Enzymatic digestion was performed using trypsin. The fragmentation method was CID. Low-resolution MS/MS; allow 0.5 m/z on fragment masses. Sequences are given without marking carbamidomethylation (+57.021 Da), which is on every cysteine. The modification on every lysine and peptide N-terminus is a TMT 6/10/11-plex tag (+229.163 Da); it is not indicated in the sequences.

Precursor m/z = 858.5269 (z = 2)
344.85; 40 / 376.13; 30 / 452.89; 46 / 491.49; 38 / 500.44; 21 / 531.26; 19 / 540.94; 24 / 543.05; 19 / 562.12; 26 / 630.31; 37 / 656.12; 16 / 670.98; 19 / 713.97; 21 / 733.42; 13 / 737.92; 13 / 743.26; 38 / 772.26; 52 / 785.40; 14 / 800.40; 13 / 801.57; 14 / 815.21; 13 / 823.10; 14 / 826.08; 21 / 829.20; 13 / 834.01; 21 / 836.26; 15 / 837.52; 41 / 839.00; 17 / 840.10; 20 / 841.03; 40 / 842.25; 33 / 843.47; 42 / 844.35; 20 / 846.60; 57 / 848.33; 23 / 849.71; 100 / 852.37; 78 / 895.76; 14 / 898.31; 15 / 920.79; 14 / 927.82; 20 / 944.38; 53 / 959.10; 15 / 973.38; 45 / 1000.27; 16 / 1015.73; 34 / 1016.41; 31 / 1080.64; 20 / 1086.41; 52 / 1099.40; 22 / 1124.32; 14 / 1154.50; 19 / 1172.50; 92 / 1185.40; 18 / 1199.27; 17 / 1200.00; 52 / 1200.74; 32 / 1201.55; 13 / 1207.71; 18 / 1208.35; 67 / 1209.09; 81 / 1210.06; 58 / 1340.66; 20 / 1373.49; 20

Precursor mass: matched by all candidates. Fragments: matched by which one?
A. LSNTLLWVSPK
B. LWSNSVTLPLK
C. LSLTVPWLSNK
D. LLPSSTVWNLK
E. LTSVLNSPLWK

It's E: LTSVLNSPLWK. Compare the matched b and y ions: 4 for A, 4 for B, 7 for C, 4 for D and 13 for E.

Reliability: 99%
Marked peaks: 376.13 is y1+; 531.26 is b3+; 562.12 is y2+; 630.31 is b4+; 743.26 is b5+; 772.26 is y4+; 849.71 is p-H2O++; 944.38 is b7+; 973.38 is y6+; 1086.41 is y7+; 1154.50 is b9+; 1185.40 is y8+; 1340.66 is b10+; 1373.49 is y10+